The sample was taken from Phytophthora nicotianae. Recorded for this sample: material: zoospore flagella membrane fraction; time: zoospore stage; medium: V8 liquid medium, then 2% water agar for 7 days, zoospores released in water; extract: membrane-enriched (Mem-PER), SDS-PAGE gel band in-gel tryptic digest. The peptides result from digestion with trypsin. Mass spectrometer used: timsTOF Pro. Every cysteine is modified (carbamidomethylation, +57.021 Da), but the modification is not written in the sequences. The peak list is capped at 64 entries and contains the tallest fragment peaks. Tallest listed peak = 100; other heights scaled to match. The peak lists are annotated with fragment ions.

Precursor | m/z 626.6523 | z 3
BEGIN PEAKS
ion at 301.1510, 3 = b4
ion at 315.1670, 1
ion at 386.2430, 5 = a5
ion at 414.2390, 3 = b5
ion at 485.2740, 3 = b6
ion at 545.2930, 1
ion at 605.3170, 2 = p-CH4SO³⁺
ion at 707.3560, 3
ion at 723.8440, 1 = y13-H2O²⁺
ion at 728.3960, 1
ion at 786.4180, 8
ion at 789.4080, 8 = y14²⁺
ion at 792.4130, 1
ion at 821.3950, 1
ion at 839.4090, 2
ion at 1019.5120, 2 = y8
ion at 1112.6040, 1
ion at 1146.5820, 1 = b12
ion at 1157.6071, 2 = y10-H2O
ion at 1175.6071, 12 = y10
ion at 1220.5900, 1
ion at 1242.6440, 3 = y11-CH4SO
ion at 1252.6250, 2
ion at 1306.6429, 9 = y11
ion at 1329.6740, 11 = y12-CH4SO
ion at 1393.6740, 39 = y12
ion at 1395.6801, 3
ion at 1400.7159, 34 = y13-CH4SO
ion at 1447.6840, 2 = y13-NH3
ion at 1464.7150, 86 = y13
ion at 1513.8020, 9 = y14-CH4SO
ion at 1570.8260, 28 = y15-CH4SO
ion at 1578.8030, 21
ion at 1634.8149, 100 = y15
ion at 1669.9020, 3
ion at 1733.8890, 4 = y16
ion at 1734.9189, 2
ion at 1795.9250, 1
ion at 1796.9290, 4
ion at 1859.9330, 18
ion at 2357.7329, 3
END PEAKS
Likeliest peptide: SGVGIASMGVMRPELAM[Oxidation]R (more likely than not, 80%); SGVGIASMGVM[Oxidation]RPELAMR (less likely, 20%)
Precursor neutral mass: 1876.935 Da